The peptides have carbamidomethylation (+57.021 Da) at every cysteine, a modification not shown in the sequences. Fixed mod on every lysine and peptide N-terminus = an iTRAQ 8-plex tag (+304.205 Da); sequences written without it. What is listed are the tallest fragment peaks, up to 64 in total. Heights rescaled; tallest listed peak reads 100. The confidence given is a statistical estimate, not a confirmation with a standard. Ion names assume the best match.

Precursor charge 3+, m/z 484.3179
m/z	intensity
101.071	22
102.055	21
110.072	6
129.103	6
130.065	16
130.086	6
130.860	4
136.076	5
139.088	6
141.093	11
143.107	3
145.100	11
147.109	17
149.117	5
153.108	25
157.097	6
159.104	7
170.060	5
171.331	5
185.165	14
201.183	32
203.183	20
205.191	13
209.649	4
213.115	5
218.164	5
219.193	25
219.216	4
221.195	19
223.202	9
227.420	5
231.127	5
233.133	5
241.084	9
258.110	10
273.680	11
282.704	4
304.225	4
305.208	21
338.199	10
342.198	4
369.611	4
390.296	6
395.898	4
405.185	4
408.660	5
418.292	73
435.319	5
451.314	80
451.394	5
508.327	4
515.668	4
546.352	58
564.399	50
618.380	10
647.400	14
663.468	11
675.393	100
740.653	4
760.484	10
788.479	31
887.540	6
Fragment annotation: [(101.071, "imm. Q"), (102.055, "imm. E"), (282.704, "y2 2+"), (305.208, "cleaved tag"), (342.198, "int. ELV"), (390.296, "a1"), (418.292, "b1"), (451.314, "y1"), (508.327, "y6-H2O 2+"), (546.352, "b2"), (564.399, "y2"), (647.400, "a3"), (663.468, "y3"), (675.393, "b3"), (760.484, "a4"), (788.479, "b4"), (887.540, "b5")]
Proposed peptide: LQELVLK
Confidence in the match: high
Modified residues: only the fixed ones | Calculated monoisotopic mass: 1449.9380 Da | Precursor mass error: -4.2 ppm | Share of listed intensity explained: 56% | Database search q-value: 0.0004 | Order not fixed by the main ion series: none

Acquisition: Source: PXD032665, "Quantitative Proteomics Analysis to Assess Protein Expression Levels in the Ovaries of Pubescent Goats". Species of origin: Capra hircus. Conditions of this sample: strain: Anhui white goat; material: ovary; itraq mix: prepubertal and pubertal ovaries. The proteins had been digested by trypsin. MS instrument: Q Exactive HF.